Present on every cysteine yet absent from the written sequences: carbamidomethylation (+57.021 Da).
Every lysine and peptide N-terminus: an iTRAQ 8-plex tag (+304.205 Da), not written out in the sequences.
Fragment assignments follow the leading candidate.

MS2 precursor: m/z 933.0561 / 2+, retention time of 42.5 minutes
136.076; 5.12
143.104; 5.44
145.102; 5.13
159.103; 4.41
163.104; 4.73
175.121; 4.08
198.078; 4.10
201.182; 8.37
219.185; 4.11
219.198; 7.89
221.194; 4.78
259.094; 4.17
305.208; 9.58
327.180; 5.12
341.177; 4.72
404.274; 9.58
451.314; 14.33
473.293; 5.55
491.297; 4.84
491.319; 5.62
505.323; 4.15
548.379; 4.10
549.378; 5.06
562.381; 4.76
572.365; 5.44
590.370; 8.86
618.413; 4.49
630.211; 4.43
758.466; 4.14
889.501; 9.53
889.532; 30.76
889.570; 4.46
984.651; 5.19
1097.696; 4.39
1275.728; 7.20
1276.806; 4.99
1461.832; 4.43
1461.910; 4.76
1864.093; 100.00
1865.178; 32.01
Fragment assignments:
y1 +K	451.314
y9	1275.728
y11 +SV	1461.832
b1 +V	404.274
b2 +S	491.319
b3 +V	590.370
b5 +PA	758.466
b7 +LL	984.651
b8 +I	1097.696
b2-H2O	473.293
b3-H2O	572.365
a3	562.381
tag ion	305.208
Peptide matches: {"VSVPALLIMGEK": "99%"}
Calculated mass: 1864.1317 Da
Precursor error: -18.3 ppm
Explained intensity: 24%
Neutral mass: 1864.098 Da
Residues whose order the peaks leave open: P4-A5, M9-E11

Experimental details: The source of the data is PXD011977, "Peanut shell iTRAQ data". The analysed material came from Arachis hypogaea. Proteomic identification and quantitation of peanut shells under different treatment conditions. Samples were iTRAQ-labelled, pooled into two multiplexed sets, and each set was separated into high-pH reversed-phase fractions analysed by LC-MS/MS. Sample details: run type: fraction series; material: shell; extract: high-pH reversed-phase peptide fraction; itraq channels: mixed treatment conditions. For digestion, trypsin was used. The peptides were measured on TripleTOF 5600.